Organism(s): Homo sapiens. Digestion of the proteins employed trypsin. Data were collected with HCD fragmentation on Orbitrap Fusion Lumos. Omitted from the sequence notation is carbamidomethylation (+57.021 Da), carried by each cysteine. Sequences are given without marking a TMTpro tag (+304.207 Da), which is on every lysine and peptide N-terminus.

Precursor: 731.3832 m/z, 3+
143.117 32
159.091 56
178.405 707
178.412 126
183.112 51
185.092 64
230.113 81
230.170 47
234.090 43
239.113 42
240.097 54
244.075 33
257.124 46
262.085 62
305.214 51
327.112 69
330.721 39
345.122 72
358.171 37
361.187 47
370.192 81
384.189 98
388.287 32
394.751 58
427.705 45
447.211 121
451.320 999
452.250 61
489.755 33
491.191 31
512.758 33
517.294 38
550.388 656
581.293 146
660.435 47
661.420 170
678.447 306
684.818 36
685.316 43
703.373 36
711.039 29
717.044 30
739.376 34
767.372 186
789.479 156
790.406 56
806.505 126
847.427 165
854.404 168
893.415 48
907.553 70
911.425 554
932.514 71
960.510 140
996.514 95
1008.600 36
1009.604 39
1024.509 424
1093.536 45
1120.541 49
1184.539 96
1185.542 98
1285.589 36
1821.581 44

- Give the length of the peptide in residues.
  It has 13 residues.

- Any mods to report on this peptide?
  Yes; oxidation on M1.

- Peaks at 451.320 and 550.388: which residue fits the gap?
  The residue mass of valine (V) is 99.068, which matches the gap of 99.068.

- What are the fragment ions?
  {"451.320": "y1", "550.388": "y2", "911.425": "b5", "1024.509": "b6", "678.447": "y3", "767.372": "b3", "661.420": "y3-NH3", "854.404": "b4", "847.427": "b5-CH4SO", "789.479": "y4-NH3", "581.293": "b2", "960.510": "b6-CH4SO", "806.505": "y4", "1185.542": "b7 M+1", "1184.539": "b7", "996.514": "a6", "230.113": "internal-TQ", "907.553": "y5", "262.085": "internal-CT", "452.250": "b1", "790.406": "b4-CH4SO", "159.091": "imm(W)", "305.214": "whole tag", "1120.541": "b7-CH4SO", "893.415": "b5-H2O", "660.435": "y3-H2O", "257.124": "internal-QQ", "234.090": "internal-CT-CO", "1009.604": "y6 M+1", "517.294": "b2-CH4SO", "358.171": "internal-TQQ", "703.373": "b3-CH4SO", "1008.600": "y6", "1285.589": "b8", "739.376": "a3", "244.075": "internal-CT-H2O", "491.191": "internal-CTTQ"}

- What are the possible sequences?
  M[Oxidation]EWSGICTTQQVK (almost certain)

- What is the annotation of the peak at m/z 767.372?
  Identity of m/z 767.372: b3 - the first 3 residues (MEW), charge 1+.

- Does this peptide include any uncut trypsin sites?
  None were missed.

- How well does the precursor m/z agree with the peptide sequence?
  m/z (calc) = 731.3827; error = +0.7 ppm.

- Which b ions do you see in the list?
  b1, b2, b3, b4, b5, b6, b7 and b8.